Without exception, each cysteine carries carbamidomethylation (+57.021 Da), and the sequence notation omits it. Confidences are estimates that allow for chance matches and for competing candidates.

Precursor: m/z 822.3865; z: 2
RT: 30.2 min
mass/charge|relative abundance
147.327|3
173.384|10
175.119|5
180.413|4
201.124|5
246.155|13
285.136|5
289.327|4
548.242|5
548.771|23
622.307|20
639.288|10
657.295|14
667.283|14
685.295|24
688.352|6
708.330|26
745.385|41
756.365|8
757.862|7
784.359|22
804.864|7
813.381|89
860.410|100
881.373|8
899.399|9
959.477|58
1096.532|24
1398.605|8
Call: EVGDFHVN(+0.98)GALEEAR
Certainty: confident
Mods: deamidation on N8
Elemental formula: C70H106N20O26
Calculated mass: 1642.7587 Da
Matched intensity: 93%
Backbone bonds with an ion: 10 of 14
Species: Ferrimicrobium acidiphilum
Observed mass: 1642.758 Da
Order not shown by the fragments: G3-D4, A10-E13
Annotation: y1 at 175.119 | y2 at 246.155 | y6 at 688.352 | y7 at 745.385 | y8 at 860.410 | y9 at 959.477 | y10 at 1096.532 | y10(2+) at 548.771 | y11(2+) at 622.307 | y13(2+) at 708.330 | y14(2+) at 757.862 | b5 at 548.242 | b6 at 685.295 | b7 at 784.359 | b8 at 899.399 | b13 at 1398.605 | b6-18 at 667.283 | b8-18 at 881.373 | a2 at 201.124 | a6 at 657.295 | a7 at 756.365 | prec-18(2+) at 813.381 | FH internal at 285.136

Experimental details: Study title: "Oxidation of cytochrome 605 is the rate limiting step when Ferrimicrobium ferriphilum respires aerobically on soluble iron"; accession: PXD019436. The sample derives from Ferrimicrobium acidiphilum DSM 19497. The sample: strain: DSM 19497; material: cells. Cleavage enzyme: trypsin. The fragmentation method was HCD, and the measurements were made on Orbitrap Fusion.